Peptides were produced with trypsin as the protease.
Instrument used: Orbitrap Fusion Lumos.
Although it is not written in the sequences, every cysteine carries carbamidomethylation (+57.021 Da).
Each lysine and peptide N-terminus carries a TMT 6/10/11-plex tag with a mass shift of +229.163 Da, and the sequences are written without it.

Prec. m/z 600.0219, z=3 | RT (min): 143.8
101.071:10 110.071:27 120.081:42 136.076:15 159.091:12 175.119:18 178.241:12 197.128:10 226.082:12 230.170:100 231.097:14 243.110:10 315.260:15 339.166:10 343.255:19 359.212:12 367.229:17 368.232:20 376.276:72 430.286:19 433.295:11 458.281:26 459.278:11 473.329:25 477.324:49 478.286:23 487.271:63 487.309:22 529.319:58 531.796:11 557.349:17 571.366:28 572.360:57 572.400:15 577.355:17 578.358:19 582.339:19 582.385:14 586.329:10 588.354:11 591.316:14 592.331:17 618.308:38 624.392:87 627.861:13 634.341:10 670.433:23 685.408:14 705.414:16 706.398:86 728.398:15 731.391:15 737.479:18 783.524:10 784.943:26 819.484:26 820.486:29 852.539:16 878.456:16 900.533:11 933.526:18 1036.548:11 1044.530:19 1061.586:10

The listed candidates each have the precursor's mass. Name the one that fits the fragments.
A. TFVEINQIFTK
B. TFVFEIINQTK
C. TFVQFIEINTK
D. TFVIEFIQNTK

Select A (TFVEINQIFTK). Matched b and y fragment ions: 10 for A, 4 for B, 5 for C and 5 for D.

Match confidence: very high, 99%
Explained peaks: {"230.170": "intact tag", "624.392": "y3", "706.398": "b4", "376.276": "y1", "477.324": "y2", "120.081": "Imm-F", "819.484": "b5", "478.286": "b2", "737.479": "y4", "933.526": "b6", "577.355": "b3", "101.071": "Imm-Q", "1061.586": "b7"}